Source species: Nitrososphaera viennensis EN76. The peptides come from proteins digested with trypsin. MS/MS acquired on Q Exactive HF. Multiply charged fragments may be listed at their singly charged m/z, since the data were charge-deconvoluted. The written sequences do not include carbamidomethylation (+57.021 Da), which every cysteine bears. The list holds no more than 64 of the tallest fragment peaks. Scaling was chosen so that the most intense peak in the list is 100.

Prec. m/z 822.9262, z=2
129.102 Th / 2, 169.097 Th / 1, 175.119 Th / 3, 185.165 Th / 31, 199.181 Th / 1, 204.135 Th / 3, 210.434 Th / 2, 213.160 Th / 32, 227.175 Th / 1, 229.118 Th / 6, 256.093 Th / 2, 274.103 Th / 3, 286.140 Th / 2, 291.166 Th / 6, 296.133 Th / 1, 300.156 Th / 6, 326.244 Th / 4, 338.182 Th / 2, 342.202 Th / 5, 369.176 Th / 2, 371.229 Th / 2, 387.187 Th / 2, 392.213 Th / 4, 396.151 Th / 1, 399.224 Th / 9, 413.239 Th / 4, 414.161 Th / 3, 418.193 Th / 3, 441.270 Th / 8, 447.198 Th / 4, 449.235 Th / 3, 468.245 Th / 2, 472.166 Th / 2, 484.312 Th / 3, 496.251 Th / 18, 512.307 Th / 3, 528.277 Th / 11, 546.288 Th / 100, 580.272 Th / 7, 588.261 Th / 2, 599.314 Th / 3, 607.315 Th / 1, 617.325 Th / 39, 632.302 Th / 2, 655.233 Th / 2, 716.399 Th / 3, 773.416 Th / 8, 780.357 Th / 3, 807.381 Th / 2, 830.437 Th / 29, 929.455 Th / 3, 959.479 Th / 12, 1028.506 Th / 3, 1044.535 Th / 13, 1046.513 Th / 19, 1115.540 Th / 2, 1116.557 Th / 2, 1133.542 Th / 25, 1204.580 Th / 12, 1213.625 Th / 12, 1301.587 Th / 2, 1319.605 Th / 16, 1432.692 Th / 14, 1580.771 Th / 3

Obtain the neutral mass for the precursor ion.
In daltons, 1643.838, from (m/z − 1.00728) × 2.

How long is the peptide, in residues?
The peptide is 18 residues long.

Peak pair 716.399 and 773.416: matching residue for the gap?
Measured gap 57.017 versus residue mass 57.021: a match to glycine (G).

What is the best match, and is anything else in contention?
VILDASSEGGVAPGTSGK (high)

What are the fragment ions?
129.102 is y1-H2O | 169.097 is int(AP) | 185.165 is a2 | 199.181 is int(IL-CO) | 204.135 is y2 | 213.160 is b2 | 227.175 is int(IL) | 229.118 is int(LD) | 256.093 is int(DAS-H2O) | 274.103 is int(DAS) | 291.166 is y3 | 300.156 is int(LDA) | 326.244 is b3 | 342.202 is int(ILD) | 387.187 is int(LDAS) | 392.213 is y4 | 413.239 is int(ILDA) | 441.270 is b4 | 449.235 is y5 | 484.312 is a5 | 512.307 is b5 | 528.277 is y6-H2O | 546.288 is y6 | 599.314 is y7-H2O | 617.325 is y7 | 716.399 is y8 | 773.416 is y9 | 830.437 is y10 | 929.455 is b10 | 959.479 is y11 | 1046.513 is y12 | 1115.540 is y13-H2O | 1133.542 is y13 | 1204.580 is y14 | 1301.587 is y15-H2O | 1319.605 is y15 | 1432.692 is y16

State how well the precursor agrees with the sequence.
The deviation from the calculated m/z of 822.9256 is +0.7 ppm.

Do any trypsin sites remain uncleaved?
Missed sites: 0.

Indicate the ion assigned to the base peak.
Identity of m/z 546.288: y6 - the last 6 residues (PGTSGK), charge 1+.